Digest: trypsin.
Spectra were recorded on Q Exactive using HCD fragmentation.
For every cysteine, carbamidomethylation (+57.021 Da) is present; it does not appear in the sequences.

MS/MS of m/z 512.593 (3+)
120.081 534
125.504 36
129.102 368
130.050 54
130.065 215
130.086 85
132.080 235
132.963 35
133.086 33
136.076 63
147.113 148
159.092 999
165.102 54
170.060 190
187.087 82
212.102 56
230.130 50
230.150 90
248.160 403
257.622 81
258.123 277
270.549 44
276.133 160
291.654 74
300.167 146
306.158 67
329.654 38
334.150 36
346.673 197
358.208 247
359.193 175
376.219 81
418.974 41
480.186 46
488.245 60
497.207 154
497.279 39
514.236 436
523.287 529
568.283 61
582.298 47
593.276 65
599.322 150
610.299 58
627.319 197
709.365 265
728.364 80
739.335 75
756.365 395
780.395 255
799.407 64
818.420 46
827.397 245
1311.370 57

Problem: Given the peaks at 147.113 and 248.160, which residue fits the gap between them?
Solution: The match is threonine (T): gap 101.047, residue mass 101.048.

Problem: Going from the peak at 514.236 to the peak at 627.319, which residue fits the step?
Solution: Taking the difference yields 113.083, in agreement with leucine or isoleucine (L/I), residue mass 113.084.

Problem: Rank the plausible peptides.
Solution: NQRDLEAWFQTK
Probability correct: 99%
Runners-up: -

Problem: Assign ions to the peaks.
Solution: W immonium at 159.092, F immonium at 120.081, y4+ at 523.287, b4+ at 514.236, y2+ at 248.160, b6+ at 756.365, y1-H2O+ at 129.102, internal-AW at 258.123, y5+ at 709.365, y6+ at 780.395, y3-H2O+ at 358.208, b7+ at 827.397, y5-NH3++ at 346.673, b5+ at 627.319, y3-NH3+ at 359.193, internal-FQ at 276.133, b4-NH3+ at 497.207, a5+ at 599.322, y1+ at 147.113, y2-H2O+ at 230.150, y1-NH3+ at 130.086, b4++ at 257.622, y3+ at 376.219, a6+ at 728.364, b6-NH3+ at 739.335, a7+ at 799.407, b5-NH3+ at 610.299, internal-AW-CO at 230.130

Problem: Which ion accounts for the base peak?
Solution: Ion: W immonium. m/z: 159.092. Corresponds to the immonium ion of tryptophan.

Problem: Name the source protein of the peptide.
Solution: Keratin, type I cytoskeletal 13 (LOC106564959, A0A1S3L844), residues 303 to 314; the same sequence is also encoded elsewhere (other genes: 5).